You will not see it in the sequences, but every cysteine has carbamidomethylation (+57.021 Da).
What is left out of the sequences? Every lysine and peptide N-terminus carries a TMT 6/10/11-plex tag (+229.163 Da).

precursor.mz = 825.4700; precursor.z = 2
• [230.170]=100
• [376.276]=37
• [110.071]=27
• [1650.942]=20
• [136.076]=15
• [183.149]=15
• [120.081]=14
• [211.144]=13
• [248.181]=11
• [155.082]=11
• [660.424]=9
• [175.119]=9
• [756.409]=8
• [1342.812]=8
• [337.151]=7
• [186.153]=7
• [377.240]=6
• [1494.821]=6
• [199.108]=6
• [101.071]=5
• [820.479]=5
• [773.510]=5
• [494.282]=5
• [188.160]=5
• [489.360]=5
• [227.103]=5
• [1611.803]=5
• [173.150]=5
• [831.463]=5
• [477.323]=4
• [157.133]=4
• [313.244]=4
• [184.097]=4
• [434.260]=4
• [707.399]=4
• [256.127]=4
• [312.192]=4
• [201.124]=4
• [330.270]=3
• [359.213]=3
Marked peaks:
- 376.276: y1 +K
- 707.399: y4 +AME
- 820.479: y5 +I
- 377.240: b1 +F
- 434.260: b2 +G
- 120.081: immonium F
- 230.170: intact tag
Best match: FGPIADIAMEK (99%)
Modified residues: only the fixed ones
Chemical formula: C70[13C]8H126N14[15N]2O20S
Error: -0.6 ppm
Bonds covered: 5 of 10
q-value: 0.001
Protein: Tight junction protein 2 (TJP2, Q9UDY2)
Location: 736-746
Taxon: Homo sapiens
Measured neutral mass: 1648.925 Da
Termini: one end was not made by the enzyme

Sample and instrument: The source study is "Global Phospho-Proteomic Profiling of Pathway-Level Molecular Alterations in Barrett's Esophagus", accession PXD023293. The analysed material came from Homo sapiens. The sample: material: esophageal biopsy; multiplexed: Barrett's esophagus, paired adjacent normal and non-Barrett's control biopsies. For digestion, trypsin was used. Acquisition instrument: Q Exactive HF-X. Processing: isotope clusters collapsed and converted to charge 1; other peaks left as measured.